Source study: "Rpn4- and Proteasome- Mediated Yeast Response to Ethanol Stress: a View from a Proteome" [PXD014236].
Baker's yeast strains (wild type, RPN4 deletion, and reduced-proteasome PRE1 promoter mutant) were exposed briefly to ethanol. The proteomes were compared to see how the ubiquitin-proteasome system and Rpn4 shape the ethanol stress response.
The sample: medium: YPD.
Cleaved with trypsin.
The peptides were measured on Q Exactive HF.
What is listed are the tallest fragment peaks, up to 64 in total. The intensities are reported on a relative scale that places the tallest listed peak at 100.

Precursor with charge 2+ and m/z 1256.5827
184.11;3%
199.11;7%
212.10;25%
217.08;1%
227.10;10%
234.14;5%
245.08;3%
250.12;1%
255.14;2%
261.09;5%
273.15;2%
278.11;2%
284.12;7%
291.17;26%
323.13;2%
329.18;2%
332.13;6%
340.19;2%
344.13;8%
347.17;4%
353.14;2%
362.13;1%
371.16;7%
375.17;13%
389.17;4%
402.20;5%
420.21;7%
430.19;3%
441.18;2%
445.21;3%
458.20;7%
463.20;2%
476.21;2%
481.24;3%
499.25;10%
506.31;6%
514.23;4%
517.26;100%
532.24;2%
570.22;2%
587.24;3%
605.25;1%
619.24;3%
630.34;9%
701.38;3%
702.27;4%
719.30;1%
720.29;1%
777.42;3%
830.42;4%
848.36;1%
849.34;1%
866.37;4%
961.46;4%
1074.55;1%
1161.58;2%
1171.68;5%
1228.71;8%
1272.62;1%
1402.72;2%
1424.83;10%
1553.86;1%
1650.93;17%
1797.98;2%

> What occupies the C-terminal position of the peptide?
Lysine (K)

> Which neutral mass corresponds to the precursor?
2511.151 Da, calculated as (m/z − 1.00728) × 2.

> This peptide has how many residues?
22 residues.

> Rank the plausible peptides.
DEPNYTENFIQSIMEAIPEGSK
Probability: 99%

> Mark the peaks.
234.14 y(2)+, 291.17 y(3)+, 420.21 y(4)+, 517.26 y(5)+, 630.34 y(6)+, 701.38 y(7)+, 830.42 y(8)+, 961.46 y(9)+, 1074.55 y(10)+, 1161.58 y(11)+, 1402.72 y(13)+, 245.08 b(2)+, 619.24 b(5)+, 273.15 y(3)-H2O+, 402.20 y(4)-H2O+, 499.25 y(5)-H2O+, 1272.62 y(12)-NH3+, 702.27 b(6)-H2O+, 217.08 a(2)+, 184.11 PN-CO internal, 199.11 EP-CO internal, 212.10 PN internal, 227.10 EP internal, 250.12 NY-CO internal, 261.09 ME internal, 278.11 NY internal, 284.12 PEG internal, 329.18 IQS internal, 332.13 MEA internal, 340.19 IPE internal, 371.16 PEGS internal, 375.17 PNY internal, 445.21 IMEA internal, 476.21 PNYT internal, 605.25 PNYTE internal, 719.30 PNYTEN internal

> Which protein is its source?
Phosphoglucomutase 2 (PGM2, P37012), residues 32 to 53.

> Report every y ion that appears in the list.
y2, y3, y4, y5, y6, y7, y8, y9, y10, y11 and y13.

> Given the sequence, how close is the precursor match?
A theoretical m/z of 1256.5810 puts the error at +1.3 ppm.